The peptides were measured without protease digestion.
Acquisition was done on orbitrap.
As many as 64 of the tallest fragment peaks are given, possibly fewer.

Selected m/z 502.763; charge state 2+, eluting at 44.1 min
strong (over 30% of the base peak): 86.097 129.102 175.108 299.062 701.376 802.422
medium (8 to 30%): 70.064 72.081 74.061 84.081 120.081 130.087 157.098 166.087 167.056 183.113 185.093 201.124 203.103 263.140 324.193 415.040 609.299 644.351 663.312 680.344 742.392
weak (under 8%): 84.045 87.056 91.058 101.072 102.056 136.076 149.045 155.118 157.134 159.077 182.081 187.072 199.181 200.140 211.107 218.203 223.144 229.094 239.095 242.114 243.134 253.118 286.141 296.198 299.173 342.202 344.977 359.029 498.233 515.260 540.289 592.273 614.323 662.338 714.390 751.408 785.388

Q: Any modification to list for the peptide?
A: No, none to report.

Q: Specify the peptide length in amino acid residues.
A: Length: 9 residues.

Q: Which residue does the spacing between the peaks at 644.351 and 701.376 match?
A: For a gap of 57.025, the match is glycine (G), with residue mass 57.021.

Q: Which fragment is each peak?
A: 166.087 -> y_1, 263.140 -> y_2, 644.351 -> y_5, 701.376 -> y_6, 802.422 -> y_7, 203.103 -> b_2, 614.323 -> b_6, 742.392 -> b_7, 185.093 -> b_2-H2O, 286.141 -> b_3-H2O, 74.061 -> a_1, 175.108 -> a_2, 714.390 -> a_7, 159.077 -> internal TG, 70.064 -> imm(P), 84.045 -> imm(Q-NH3), 101.072 -> imm(Q), 120.081 -> imm(F)

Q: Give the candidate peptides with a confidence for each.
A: TTTGPRQPF (almost certain)